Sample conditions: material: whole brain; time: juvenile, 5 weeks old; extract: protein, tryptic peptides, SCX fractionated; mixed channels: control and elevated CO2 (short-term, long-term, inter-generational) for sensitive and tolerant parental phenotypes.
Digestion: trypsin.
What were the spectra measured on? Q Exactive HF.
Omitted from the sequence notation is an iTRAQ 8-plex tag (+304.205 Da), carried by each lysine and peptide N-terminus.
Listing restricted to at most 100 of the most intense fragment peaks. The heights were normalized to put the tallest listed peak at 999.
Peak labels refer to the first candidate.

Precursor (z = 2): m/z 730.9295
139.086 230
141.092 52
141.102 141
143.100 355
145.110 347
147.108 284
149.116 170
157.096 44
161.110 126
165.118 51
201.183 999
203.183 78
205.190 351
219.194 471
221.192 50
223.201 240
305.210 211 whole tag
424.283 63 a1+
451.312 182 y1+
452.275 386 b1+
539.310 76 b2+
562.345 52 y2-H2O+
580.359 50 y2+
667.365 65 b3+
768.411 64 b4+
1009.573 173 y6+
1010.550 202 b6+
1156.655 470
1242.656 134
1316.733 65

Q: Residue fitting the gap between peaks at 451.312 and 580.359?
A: Gap: 129.047 | Match: glutamate (E) | Residue mass: 129.043

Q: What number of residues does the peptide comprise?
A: Residue count: 7.

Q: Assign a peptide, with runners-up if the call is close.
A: FSQTLEK
Estimated confidence: very strong, 99%

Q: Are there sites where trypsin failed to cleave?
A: Missed sites: 0.